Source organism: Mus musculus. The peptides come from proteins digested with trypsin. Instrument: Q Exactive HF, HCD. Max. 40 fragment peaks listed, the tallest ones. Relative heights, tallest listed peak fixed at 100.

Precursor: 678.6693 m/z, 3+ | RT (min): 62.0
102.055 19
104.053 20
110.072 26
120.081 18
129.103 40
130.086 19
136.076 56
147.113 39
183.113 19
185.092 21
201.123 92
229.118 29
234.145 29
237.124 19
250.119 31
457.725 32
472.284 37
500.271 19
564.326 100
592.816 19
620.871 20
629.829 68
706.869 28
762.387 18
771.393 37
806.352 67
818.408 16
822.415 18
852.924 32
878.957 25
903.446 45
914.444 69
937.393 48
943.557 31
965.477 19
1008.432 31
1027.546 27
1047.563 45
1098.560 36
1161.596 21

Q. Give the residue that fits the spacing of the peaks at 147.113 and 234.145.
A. Gap of 87.032 observed, consistent with residue mass 87.032 for serine (S).

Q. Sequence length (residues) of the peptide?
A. 17 residues in total.

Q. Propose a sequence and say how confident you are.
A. EVTYELDHPGFQIRDSK (0.99)

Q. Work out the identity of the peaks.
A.
y1: 147.113
y2: 234.145
y9: 1047.563
y10++: 592.816
y12++: 706.869
y13++: 771.393
y14++: 852.924
y15++: 903.446
b2: 229.118
y1-H2O: 129.103
y1-NH3: 130.086
y13-H2O++: 762.387
a1: 102.055
a2: 201.123
immonium H: 110.072
immonium F: 120.081
immonium Y: 136.076

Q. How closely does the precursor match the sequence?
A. That is an error of +0.3 ppm, since the calculated m/z is 678.6691.

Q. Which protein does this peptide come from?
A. CCR4-NOT transcription complex subunit 1 (Cnot1, Q6ZQ08), residues 356 to 372.